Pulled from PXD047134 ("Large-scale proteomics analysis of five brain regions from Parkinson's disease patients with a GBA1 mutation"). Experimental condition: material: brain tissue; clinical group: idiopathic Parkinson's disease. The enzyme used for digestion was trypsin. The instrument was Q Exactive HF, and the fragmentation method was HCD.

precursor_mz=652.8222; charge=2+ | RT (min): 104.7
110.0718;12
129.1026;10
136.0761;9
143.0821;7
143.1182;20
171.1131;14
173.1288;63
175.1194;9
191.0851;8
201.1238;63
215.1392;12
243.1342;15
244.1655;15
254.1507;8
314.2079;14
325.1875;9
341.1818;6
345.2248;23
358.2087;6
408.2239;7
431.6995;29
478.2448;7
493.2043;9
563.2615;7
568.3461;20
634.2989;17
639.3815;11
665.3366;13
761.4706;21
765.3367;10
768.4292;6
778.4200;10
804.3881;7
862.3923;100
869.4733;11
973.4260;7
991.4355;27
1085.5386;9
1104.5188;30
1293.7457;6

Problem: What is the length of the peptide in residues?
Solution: Residue count: 12.

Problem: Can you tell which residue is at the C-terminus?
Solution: Arginine (R)

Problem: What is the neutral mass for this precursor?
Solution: The expression (m/z − 1.00728) × 2 evaluates to 1303.630 Da.

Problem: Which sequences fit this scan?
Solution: TVIEPMACDGLR (prob. 0.99)

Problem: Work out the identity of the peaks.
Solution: 175.1194 y1 | 345.2248 y3 | 563.2615 y5 | 634.2989 y6 | 765.3367 y7 | 862.3923 y8 | 431.6995 y8²⁺ | 991.4355 y9 | 1104.5188 y10 | 201.1238 b2 | 314.2079 b3 | 973.4260 y9-H2O | 173.1288 a2 | 143.1182 int GL-CO | 171.1131 int GL | 215.1392 int IE-CO | 243.1342 int IE

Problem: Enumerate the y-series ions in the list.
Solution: y1, y3, y5, y6, y7, y8, y9 and y10.

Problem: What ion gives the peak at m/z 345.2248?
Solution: At m/z 345.2248 the ion is y3, which denotes the last 3 residues (GLR), charge 1+.